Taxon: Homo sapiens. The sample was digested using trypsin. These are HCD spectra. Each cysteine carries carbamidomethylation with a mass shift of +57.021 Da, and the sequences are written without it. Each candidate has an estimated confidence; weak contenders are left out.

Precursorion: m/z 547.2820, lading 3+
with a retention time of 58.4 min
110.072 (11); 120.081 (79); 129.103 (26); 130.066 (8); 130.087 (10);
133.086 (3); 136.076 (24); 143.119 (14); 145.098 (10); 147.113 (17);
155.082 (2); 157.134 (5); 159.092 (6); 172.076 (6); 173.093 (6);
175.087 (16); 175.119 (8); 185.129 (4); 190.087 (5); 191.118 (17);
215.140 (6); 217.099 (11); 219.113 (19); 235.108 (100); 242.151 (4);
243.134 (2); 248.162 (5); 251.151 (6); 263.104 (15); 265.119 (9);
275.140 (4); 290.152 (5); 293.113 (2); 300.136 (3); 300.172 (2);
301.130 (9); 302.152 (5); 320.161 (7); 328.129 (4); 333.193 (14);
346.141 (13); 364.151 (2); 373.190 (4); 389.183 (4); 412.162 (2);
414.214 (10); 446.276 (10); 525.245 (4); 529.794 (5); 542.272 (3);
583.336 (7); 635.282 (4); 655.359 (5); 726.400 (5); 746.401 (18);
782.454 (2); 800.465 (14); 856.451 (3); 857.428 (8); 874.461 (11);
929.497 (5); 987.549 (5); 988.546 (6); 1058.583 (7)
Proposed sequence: DFTAFALQYHLWK
Estimated probability: 0.99
Chemical formula: C81H110N18O19 | Precursor error: +2.9 ppm | Matched intensity: 77% | Bonds covered: 10 of 12 | Species: Homo sapiens | Neutral mass: 1638.824 Da | Order taken from the database: D1-F2, A4-F5
Matched peaks:
110.072 (11) (imm(H)); 120.081 (79) (imm(F)); 129.103 (26) (y1-H2O); 130.066 (8) (?); 130.087 (10) (y1-NH3);
133.086 (3) (?); 136.076 (24) (imm(Y)); 143.119 (14) (?); 145.098 (10) (int(TA-CO)); 147.113 (17) (y1);
155.082 (2) (int(TA-H2O)); 157.134 (5) (int(AL-CO)); 159.092 (6) (imm(W)); 172.076 (6) (?); 173.093 (6) (int(TA));
175.087 (16) (?); 175.119 (8) (?); 185.129 (4) (int(AL)); 190.087 (5) (?); 191.118 (17) (int(AF-CO));
215.140 (6) (?); 217.099 (11) (?); 219.113 (19) (int(AF)); 235.108 (100) (a2); 242.151 (4) (int(LQ));
243.134 (2) (?); 248.162 (5) (?); 251.151 (6) (int(HL)); 263.104 (15) (b2); 265.119 (9) (?);
275.140 (4) (?); 290.152 (5) (int(AFA)); 293.113 (2) (?); 300.136 (3) (?); 300.172 (2) (int(LW));
301.130 (9) (int(YH)); 302.152 (5) (int(FTA-H2O)); 320.161 (7) (int(FTA)); 328.129 (4) (?); 333.193 (14) (y2);
346.141 (13) (b3-H2O); 364.151 (2) (b3); 373.190 (4) (?); 389.183 (4) (?); 412.162 (2) (?);
414.214 (10) (int(YHL)); 446.276 (10) (y3); 525.245 (4) (?); 529.794 (5) (y8^2+); 542.272 (3) (int(LQYH));
583.336 (7) (y4); 635.282 (4) (b6-H2O); 655.359 (5) (?); 726.400 (5) (?); 746.401 (18) (y5);
782.454 (2) (?); 800.465 (14) (?); 856.451 (3) (?); 857.428 (8) (y6-NH3); 874.461 (11) (y6);
929.497 (5) (?); 987.549 (5) (y7); 988.546 (6) (y7 isotope); 1058.583 (7) (y8)